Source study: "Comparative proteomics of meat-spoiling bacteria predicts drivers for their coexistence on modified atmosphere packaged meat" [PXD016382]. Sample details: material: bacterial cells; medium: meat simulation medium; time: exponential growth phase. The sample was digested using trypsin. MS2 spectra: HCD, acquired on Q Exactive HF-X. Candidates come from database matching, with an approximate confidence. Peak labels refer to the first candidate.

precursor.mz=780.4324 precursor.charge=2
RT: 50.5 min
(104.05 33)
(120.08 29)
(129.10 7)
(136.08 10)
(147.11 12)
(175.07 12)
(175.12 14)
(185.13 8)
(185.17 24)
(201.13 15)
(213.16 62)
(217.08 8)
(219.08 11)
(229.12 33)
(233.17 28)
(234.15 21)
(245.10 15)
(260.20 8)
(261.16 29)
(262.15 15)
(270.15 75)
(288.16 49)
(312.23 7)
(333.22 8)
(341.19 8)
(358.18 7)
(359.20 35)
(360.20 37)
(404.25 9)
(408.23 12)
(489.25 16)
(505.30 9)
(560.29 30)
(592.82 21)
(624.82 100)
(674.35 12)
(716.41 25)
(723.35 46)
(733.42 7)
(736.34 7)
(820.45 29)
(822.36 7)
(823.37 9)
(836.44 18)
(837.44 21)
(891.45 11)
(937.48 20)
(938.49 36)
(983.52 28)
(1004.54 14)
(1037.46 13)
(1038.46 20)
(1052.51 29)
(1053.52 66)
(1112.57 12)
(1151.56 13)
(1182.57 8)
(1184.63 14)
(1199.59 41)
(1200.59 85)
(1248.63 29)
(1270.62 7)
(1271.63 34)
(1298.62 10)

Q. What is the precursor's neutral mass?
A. Multiplying (m/z − 1.00728) by 2 gives a neutral mass of 1558.850 Da.

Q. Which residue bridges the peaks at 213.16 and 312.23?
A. Spacing 99.07 -> valine (V), residue mass 99.07.

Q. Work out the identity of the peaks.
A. 147.11 y1, 260.20 y2, 891.45 y8, 1004.54 y9, 1248.63 y11, 624.82 y11^2, 674.35 y12^2, 213.16 b2, 312.23 b3, 129.10 y1-H2O, 1184.63 y11-CH4SO, 592.82 y11-CH4SO^2, 185.17 a2, 358.18 internal PM(ox)L, 104.05 immonium M

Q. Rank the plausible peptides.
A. LVVPM(ox)LANTDTEIK
Conf.: high, 99%
Probable second peptide in the scan: SSLAFDTLYAEGQR, charge 2, m/z 779.39; its peaks: 175.07 b2, 175.12 y1, 288.16 b3, 359.20 b4, 360.20 y3, 489.25 y4, 560.29 y5, 723.35 y6, 836.44 y7, 937.48 y8, 1052.51 y9, 1199.59 y10, 1270.62 y11